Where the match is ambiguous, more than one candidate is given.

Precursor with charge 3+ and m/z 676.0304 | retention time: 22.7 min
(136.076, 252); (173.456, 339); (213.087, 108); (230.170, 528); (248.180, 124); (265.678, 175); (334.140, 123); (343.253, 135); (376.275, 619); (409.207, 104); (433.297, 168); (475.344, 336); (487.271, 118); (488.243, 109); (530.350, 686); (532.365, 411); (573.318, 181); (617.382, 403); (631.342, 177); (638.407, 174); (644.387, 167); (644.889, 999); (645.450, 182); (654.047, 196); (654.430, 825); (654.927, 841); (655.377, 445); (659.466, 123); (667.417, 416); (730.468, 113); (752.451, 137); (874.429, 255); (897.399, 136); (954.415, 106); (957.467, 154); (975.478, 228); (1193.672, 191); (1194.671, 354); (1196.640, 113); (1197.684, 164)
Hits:
* [+229.1629]-C[+57.0215]LQNETYSALSPGK[+229.1629] | 0.98
Error: +4.3 ppm | Explained intensity: 33% | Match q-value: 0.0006 | Species: Homo sapiens
Labelled peaks:
(136.076, 252) <imm Y>; (173.456, 339) <none>; (213.087, 108) <none>; (230.170, 528) <tag ion>; (248.180, 124) <none>; (265.678, 175) <y3^2>; (334.140, 123) <none>; (343.253, 135) <none>; (376.275, 619) <y1>; (409.207, 104) <none>; (433.297, 168) <y2>; (475.344, 336) <none>; (487.271, 118) <none>; (488.243, 109) <none>; (530.350, 686) <y3>; (532.365, 411) <none>; (573.318, 181) <none>; (617.382, 403) <y4>; (631.342, 177) <b3>; (638.407, 174) <none>; (644.387, 167) <none>; (644.889, 999) <none>; (645.450, 182) <none>; (654.047, 196) <none>; (654.430, 825) <none>; (654.927, 841) <none>; (655.377, 445) <none>; (659.466, 123) <none>; (667.417, 416) <none>; (730.468, 113) <y5>; (752.451, 137) <none>; (874.429, 255) <b5>; (897.399, 136) <none>; (954.415, 106) <none>; (957.467, 154) <b6-18>; (975.478, 228) <b6>; (1193.672, 191) <none>; (1194.671, 354) <none>; (1196.640, 113) <none>; (1197.684, 164) <none>

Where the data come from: Species of origin: Homo sapiens. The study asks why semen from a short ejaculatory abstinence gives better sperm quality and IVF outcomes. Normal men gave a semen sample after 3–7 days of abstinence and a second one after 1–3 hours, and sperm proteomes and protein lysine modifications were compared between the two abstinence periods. Recorded for this sample: material: sperm from semen; clinical group: normal. Protease for the digest: trypsin. Spectra were recorded on Orbitrap Fusion using HCD fragmentation.